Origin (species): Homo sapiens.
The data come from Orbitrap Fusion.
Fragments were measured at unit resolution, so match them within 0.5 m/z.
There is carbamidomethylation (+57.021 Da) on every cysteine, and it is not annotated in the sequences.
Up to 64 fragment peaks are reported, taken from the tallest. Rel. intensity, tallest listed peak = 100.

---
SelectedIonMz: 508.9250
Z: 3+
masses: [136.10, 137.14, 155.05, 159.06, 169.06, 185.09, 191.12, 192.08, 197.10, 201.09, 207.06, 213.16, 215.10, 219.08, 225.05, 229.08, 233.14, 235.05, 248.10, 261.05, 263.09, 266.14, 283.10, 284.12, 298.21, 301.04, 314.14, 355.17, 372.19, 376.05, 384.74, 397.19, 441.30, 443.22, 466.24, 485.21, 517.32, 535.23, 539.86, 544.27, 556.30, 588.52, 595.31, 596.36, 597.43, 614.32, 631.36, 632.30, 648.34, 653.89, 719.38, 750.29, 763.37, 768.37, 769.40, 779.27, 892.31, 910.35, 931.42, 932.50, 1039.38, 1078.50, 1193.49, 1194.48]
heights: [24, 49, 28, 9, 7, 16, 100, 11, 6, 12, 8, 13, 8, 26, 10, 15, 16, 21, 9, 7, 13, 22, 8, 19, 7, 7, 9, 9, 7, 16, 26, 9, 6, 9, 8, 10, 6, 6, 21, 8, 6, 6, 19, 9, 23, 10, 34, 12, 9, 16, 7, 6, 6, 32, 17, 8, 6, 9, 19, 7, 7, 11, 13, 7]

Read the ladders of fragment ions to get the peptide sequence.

Precursor m/z = 508.9250, charge = 3+, neutral mass = 1523.753 Da.

y series (read from the C-terminus; start 19.018, water plus a proton):
y? 155.05: +136.03 = a gap, left open
y? 284.12: +129.07 = E
y? 397.19: +113.07 = L/I
y? 544.27: +147.08 = F
y? 631.36: +87.09 = S
y? 768.37: +137.01 = H
y? 931.42: +163.05 = Y
y? 1078.50: +147.08 = F
y? 1193.49: +114.99 = D
Interval from the last y ion to the full peptide (MH+): 331.27 = a gap, left open

Sequence with mass gaps: {331.27}DFYHSFLE{136.03}. Leu and Ile weigh the same, so both are written L.

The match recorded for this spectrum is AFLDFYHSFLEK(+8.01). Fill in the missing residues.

Gap 331.27 -> AFL (331.190)
Gap 136.03 -> K(+8.01) (136.109)
The whole peptide comes to 1523.754 Da, against 1523.753 measured.

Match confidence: 0.99
Ion assignments: y1 155.05, y2 284.12, y3 397.19, y4 544.27, y5 631.36, y6 768.37, y6²⁺ 384.74, y7 931.42, y7²⁺ 466.24, y8 1078.50, y8²⁺ 539.86, y9 1193.49, y9²⁺ 597.43, y10²⁺ 653.89, b2 219.08, y1-H2O 137.14, y2-H2O 266.14, y5-NH3 614.32, y6-H2O 750.29, b2-H2O 201.09, b3-H2O 314.14, a2 191.12, immonium Y 136.10, y5 iso1 632.30, y6 iso1 769.40, y7 iso1 932.50, y9 iso1 1194.48